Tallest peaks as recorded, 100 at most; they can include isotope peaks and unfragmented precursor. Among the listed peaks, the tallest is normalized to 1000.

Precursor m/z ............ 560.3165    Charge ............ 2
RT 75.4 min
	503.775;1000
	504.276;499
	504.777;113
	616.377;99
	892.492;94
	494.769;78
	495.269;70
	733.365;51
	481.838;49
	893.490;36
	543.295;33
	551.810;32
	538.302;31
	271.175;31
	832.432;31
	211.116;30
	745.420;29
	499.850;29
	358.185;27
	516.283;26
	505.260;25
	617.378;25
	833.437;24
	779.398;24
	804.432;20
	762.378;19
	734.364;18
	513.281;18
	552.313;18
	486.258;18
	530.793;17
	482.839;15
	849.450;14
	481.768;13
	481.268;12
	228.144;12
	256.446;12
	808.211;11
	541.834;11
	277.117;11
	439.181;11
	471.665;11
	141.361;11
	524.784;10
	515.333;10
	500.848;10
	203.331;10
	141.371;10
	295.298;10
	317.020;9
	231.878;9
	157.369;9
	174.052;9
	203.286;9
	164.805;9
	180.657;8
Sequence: ARFETQVRL (0.99)
Chemical formula: C49H82N16O14
Precursor error: -1.1 ppm
Bonds covered: 7 of 8
Neutral mass: 1118.618 Da
Order not fixed by the main ion series: A1-R2
Peak annotations:
616.377: y5
892.492: y7
494.769: b8++
495.269: b8++ isotope
733.365: b6
893.490: y7 isotope
551.810: p-NH3++
271.175: y2-NH3
832.432: b7
211.116: b2-NH3
745.420: y6
358.185: b3-NH3
516.283: y8-NH3++
617.378: y5 isotope
833.437: b7 isotope
804.432: a7
734.364: b6 isotope
552.313: p-NH3++ isotope
486.258: b8-NH3++
228.144: b2
515.333: y4

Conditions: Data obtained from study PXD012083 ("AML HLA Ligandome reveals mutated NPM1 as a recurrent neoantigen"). Sample origin: Homo sapiens. The study profiles HLA class I and class II (HLA-DR) ligandomes of primary acute myeloid leukemia tumor samples and two AML cell lines to look for endogenous neoantigens from recurrent shared mutations such as NPM1. Thirteen patient PBMC samples were each measured three times with complementary acquisition methods on an Orbitrap Elite, and the cell lines were measured on a Fusion Lumos. Keep in mind that nobody digested this sample with a protease before measuring it. Fragmented by CID.